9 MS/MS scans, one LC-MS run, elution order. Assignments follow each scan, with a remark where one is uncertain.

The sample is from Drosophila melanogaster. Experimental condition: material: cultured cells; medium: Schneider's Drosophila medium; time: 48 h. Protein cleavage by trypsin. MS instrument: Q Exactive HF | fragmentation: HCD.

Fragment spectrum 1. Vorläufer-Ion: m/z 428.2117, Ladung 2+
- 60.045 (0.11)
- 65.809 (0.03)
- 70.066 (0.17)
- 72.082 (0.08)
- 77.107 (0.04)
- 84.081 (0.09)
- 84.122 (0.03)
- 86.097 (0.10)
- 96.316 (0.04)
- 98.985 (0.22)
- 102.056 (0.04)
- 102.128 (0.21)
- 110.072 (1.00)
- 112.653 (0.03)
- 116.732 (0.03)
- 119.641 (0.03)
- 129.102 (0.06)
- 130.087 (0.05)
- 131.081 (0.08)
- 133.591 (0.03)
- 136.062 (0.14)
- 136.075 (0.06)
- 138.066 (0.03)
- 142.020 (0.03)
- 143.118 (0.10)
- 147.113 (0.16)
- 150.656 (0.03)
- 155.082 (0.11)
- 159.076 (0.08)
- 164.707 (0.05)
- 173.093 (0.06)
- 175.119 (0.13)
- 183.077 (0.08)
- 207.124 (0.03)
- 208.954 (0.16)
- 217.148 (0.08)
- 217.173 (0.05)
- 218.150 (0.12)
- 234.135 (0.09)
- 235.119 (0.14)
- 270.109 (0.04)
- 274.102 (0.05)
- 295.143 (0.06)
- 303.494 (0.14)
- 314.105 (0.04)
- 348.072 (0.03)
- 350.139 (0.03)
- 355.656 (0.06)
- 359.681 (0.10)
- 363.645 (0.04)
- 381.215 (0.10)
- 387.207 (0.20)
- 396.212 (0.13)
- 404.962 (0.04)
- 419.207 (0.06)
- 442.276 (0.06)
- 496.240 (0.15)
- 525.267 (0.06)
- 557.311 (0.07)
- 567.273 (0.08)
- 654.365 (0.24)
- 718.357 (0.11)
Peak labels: imm. P at 70.066 | imm. L/I at 86.097 | imm. H at 110.072 | y1+ at 175.119 | a2+ at 207.124 | b2+ at 235.119 | y6++ at 359.681 | p-CH4SO++ at 396.212 | p-H2O++ at 419.207 | y4-CH4SO+ at 442.276 | y6+ at 718.357
Rank 1: HPDM(ox)ALR
Conf.: 0.50

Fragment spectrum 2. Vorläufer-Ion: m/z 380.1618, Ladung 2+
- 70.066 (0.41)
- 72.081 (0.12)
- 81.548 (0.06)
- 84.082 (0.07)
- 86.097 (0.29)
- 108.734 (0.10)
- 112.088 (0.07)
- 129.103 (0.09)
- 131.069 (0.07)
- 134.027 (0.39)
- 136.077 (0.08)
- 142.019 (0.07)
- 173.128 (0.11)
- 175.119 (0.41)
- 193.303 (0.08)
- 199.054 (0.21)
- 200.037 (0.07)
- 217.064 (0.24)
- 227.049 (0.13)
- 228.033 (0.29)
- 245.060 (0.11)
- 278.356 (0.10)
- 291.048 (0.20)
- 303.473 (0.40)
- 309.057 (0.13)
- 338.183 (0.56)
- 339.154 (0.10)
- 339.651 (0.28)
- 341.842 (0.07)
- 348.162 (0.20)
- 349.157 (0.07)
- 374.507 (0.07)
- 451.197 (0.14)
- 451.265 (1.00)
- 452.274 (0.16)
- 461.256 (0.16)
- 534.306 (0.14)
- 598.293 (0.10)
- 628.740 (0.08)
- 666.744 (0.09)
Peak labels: nothing assigned
Rank 1: none found

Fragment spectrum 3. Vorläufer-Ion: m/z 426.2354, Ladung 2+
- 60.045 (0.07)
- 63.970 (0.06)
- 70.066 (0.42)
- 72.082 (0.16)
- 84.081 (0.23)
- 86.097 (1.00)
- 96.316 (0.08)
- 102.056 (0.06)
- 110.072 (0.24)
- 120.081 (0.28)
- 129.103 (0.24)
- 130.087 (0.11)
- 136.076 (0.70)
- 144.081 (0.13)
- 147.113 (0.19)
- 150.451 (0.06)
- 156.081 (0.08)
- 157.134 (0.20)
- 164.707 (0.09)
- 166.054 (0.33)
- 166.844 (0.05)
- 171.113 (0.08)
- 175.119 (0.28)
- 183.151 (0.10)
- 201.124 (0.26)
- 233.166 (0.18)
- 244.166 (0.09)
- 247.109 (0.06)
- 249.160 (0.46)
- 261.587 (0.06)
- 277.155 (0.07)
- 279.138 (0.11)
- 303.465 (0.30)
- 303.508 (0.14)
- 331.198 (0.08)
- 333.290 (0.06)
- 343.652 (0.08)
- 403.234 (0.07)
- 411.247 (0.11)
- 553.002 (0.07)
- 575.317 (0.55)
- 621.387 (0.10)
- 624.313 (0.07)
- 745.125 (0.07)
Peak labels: nothing assigned
Rank 1: unknown

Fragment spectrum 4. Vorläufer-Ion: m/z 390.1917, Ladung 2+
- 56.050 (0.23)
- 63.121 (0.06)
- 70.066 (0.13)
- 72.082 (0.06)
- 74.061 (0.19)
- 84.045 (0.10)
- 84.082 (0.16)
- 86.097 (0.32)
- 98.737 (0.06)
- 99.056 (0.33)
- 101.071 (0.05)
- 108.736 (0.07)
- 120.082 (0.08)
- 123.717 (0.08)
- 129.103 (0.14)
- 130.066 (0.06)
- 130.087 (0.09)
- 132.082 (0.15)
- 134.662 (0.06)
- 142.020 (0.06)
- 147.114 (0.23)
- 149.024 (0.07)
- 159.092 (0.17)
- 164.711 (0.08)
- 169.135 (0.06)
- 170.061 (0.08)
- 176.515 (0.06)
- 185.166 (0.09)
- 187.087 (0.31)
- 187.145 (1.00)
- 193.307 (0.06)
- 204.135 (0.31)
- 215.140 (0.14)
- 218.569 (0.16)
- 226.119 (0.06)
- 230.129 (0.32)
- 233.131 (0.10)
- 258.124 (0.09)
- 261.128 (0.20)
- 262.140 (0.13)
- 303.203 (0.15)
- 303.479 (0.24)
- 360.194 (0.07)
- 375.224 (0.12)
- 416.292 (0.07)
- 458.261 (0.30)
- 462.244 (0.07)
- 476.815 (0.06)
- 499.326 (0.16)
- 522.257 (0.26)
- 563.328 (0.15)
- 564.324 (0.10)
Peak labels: nothing assigned
Rank 1: unknown

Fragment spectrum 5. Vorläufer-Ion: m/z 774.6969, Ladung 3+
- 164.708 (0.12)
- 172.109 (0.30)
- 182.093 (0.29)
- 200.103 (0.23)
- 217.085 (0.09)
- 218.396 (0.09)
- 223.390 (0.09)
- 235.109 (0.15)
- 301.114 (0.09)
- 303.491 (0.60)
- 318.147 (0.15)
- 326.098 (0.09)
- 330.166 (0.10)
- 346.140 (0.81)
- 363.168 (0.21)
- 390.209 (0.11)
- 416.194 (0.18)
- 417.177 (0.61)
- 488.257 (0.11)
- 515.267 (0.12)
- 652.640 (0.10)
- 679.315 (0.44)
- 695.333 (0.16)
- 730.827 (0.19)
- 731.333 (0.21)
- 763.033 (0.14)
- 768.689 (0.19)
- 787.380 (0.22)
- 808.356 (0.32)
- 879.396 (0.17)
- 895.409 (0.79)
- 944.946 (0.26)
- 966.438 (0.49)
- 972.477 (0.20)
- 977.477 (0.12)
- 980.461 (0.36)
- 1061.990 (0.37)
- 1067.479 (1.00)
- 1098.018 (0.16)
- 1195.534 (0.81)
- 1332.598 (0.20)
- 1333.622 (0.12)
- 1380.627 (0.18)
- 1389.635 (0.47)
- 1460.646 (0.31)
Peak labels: nothing assigned
Rank 1: none found

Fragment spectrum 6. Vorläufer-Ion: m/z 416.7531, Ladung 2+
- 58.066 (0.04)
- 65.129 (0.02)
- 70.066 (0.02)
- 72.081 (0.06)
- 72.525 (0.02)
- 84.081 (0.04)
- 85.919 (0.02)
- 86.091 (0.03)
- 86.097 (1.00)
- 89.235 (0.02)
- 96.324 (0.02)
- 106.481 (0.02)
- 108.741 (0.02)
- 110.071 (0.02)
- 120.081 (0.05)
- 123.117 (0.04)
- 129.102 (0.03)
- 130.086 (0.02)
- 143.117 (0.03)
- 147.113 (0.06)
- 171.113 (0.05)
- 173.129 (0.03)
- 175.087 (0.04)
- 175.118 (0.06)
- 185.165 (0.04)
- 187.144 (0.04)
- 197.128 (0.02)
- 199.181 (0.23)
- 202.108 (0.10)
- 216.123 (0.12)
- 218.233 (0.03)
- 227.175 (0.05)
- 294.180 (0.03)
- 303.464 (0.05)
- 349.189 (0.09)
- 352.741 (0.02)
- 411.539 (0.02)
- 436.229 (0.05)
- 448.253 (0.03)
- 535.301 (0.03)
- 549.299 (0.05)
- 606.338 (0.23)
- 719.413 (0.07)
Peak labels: imm. V at 72.081 | imm. L/I at 86.097 | imm. F at 120.081 | int AV-CO at 143.117 | int AV at 171.113 | y1+ at 175.118 | a2+ at 199.181 | b2+ at 227.175 | y3+ at 436.229 | y4+ at 535.301 | y5+ at 606.338 | y6+ at 719.413
Rank 1: LIAVNFR
Conf.: 0.65

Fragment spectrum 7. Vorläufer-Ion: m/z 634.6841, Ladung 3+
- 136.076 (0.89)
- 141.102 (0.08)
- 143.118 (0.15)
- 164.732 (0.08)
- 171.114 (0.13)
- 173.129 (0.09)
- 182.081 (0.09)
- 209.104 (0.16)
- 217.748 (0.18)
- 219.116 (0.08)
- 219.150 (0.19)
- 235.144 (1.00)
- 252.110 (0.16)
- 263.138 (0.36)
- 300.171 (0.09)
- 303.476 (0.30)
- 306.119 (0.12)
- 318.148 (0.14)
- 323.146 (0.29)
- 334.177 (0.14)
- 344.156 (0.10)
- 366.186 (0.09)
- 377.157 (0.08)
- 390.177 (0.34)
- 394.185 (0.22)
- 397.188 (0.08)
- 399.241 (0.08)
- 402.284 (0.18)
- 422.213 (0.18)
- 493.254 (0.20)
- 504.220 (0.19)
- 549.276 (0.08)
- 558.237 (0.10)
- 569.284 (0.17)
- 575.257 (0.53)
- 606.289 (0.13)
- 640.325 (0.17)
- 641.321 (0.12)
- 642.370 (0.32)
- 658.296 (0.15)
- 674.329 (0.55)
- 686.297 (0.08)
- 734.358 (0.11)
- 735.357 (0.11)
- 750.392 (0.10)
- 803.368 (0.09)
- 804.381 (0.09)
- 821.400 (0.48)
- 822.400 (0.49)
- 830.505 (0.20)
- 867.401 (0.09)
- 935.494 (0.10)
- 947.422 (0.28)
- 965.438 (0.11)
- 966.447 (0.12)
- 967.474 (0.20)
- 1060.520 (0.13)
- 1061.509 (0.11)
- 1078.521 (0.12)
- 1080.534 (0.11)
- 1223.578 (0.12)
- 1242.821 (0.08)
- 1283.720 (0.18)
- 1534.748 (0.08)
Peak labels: a2+ at 143.118 | b2+ at 171.114 | b3+ at 318.148 | y3+ at 402.284 | y11++ at 642.370 | y7+ at 830.505 | y11+ at 1283.720
Rank 1: AVM(ox)VTTPQEVSLLDVRK
Conf.: 0.55
Further peaks fit a co-eluting peptide: YVAGSAGAGSGSLFVANHAY/3 at m/z 633.64, with y1+ at 182.081 | b2+ at 263.138 | b3+ at 334.177 | y3+ at 390.177 | y4+ at 504.220 | y5+ at 575.257 | b7+ at 606.289 | y6+ at 674.329 | b12+ at 965.438 | b13+ at 1078.521

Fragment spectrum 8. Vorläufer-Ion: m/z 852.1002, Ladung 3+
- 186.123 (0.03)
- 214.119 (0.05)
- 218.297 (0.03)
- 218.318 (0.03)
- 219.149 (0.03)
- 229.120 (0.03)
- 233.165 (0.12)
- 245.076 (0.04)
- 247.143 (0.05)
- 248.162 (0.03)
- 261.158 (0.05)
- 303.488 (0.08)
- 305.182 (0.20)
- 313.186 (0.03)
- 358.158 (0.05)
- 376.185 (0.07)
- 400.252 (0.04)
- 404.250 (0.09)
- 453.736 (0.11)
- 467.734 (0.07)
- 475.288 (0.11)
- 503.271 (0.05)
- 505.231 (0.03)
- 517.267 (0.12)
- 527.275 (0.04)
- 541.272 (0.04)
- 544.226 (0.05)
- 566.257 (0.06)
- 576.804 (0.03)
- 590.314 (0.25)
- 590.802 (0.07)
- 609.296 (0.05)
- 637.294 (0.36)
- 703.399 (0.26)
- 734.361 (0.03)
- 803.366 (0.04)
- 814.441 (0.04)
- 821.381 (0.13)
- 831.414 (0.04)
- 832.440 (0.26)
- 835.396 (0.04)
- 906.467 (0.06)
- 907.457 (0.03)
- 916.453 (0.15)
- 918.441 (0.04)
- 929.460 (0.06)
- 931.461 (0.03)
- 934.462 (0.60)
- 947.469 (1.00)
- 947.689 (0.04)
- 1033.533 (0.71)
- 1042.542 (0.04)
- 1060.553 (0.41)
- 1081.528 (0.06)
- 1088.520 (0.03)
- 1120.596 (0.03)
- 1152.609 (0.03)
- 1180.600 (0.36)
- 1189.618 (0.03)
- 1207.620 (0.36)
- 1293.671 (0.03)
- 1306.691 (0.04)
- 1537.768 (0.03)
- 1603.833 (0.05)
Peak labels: nothing assigned
Rank 1: unidentified

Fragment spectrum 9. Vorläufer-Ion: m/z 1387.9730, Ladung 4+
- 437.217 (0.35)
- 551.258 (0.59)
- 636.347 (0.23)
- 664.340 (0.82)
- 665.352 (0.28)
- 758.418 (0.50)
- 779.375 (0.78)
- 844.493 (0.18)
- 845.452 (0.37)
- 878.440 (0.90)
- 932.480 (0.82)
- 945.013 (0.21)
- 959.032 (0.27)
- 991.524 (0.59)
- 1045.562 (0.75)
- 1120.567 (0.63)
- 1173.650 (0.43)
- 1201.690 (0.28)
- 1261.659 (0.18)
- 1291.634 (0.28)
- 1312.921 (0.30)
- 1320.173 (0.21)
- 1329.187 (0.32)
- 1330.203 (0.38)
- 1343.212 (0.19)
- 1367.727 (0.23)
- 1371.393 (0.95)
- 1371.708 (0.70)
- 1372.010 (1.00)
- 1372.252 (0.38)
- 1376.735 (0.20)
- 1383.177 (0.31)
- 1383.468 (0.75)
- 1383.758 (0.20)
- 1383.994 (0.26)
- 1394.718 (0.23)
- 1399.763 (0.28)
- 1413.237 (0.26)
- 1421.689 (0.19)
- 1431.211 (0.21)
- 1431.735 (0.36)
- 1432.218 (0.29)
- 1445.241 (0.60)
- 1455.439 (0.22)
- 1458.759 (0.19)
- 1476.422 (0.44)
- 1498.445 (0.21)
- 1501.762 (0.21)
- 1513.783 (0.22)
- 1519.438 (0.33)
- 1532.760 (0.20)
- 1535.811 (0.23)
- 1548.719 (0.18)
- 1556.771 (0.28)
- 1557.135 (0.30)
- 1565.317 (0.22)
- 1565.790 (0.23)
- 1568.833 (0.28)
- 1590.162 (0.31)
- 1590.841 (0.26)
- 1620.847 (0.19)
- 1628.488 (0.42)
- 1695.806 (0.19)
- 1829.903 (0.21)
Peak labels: nothing assigned
Rank 1: not identified